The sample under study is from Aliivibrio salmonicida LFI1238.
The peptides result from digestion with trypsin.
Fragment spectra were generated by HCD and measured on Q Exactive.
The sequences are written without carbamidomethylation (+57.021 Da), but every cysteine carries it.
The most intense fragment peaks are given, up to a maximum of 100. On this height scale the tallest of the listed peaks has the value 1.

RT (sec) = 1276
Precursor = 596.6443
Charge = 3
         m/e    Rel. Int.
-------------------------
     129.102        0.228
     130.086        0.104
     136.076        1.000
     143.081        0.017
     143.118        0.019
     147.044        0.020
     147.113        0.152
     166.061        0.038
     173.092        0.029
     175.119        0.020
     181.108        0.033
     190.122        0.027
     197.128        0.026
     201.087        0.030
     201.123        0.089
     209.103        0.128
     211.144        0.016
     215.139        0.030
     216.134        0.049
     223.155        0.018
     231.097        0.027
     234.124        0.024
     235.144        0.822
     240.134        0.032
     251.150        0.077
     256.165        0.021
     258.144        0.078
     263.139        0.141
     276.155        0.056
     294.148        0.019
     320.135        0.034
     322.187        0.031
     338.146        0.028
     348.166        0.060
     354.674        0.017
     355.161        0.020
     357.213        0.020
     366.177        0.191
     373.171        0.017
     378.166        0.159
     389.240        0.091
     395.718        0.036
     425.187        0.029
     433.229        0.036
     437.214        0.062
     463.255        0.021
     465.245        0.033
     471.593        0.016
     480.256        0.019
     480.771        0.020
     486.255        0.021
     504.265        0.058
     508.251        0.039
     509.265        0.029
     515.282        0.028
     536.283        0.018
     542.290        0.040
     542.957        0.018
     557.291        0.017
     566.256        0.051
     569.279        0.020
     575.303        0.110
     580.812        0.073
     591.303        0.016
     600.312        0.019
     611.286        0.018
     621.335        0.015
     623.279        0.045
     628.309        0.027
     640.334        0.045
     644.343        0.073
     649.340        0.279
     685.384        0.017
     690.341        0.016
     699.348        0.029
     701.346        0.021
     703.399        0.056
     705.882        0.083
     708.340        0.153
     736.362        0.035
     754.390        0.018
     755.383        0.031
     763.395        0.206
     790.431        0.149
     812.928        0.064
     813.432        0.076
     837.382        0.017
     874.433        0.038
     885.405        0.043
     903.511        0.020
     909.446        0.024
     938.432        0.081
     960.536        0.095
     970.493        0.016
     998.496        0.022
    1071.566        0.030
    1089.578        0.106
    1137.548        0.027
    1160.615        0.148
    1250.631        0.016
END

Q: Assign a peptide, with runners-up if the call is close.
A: {"YVDIHAEGISKADLEK": "99%"}

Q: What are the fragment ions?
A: 129.102 y1-H2O; 130.086 y1-NH3; 136.076 Y immonium; 147.113 y1; 173.092 AE-CO internal; 181.108 HA-CO internal; 201.087 AE internal; 201.123 IS internal; 209.103 HA internal; 216.134 SK internal; 223.155 IH-CO internal; 235.144 a2; 251.150 IH internal; 258.144 y2-H2O; 263.139 b2; 276.155 y2; 320.135 HAE-H2O internal; 322.187 IHA internal; 338.146 HAE internal; 366.177 DIH internal; 378.166 b3; 389.240 y3; 395.718 y7^2; 437.214 DIHA internal; 465.245 VDIH internal; 480.771 y9^2; 486.255 y4-H2O; 504.265 y4; 509.265 y14^3; 536.283 y10-H2O^2; 542.290 y15^3; 557.291 y5-H2O; 575.303 y5; 580.812 y11^2; 600.312 a5; 628.309 b5; 640.334 y12-H2O^2; 649.340 y12^2; 685.384 y6-H2O; 699.348 b6; 703.399 y6; 705.882 y13^2; 754.390 y14-H2O^2; 763.395 y14^2; 790.431 y7; 812.928 y15^2; 813.432 y15^2 M+1; 885.405 b8; 903.511 y8; 960.536 y9; 970.493 a9; 998.496 b9; 1071.566 y10-H2O; 1089.578 y10; 1160.615 y11
Another precursor seems to contribute: AAITEPSVMM[+15.9949]K (2+, m/z 597.30): 143.081 b2; 256.165 b3; 294.148 y2; 357.213 b4; 425.187 y3; 611.286 y5; 708.340 y6; 837.382 y7; 938.432 y8